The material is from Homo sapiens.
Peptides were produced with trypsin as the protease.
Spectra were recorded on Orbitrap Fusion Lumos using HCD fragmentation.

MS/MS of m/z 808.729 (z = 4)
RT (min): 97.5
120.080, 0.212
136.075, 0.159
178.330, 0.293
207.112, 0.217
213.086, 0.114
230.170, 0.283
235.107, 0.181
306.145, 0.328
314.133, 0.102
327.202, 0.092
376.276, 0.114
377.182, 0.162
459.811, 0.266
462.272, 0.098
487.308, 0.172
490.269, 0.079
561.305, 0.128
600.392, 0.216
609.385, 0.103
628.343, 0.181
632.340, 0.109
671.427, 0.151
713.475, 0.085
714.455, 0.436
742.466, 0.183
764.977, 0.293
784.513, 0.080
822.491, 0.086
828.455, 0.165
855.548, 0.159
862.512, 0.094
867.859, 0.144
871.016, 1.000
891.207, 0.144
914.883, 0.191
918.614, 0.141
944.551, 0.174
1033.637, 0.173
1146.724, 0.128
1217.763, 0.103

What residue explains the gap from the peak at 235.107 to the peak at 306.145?
Peak-to-peak difference 71.038; matches alanine (A), residue mass 71.037.

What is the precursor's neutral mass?
3230.887 Da; that is (m/z − 1.00728) times 4.

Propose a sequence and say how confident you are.
1. AYAALAALEK(tmt)LFPDTPLALDANK(tmt)K(tmt) - 0.99

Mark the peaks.
120.08 [imm. F], 136.08 [imm. Y], 207.11 [a2], 213.09 [internal-PD], 230.17 [whole tag], 235.11 [b2], 306.15 [b3], 314.13 [internal-PDT], 327.20 [internal-AALA], 376.28 [y1], 377.18 [b4], 459.81 [y4++], 462.27 [a5], 487.31 [internal-EK(tmt)], 490.27 [b5], 561.31 [b6], 600.39 [internal-LEK(tmt)], 609.39 [y7++], 632.34 [b7], 671.43 [internal-ALEK(tmt)], 713.48 [internal-LEK(tmt)L], 714.46 [y9++], 764.98 [y10++], 822.49 [y11++], 862.51 [y12-NH3++], 871.02 [y12++], 891.21 [y18+++], 914.88 [y19+++], 918.61 [y4], 944.55 [y13++], 1033.64 [y5], 1146.72 [y6], 1217.76 [y7]

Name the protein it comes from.
Interleukin enhancer-binding factor 3 (ILF3, Q12906), residues 578 to 601.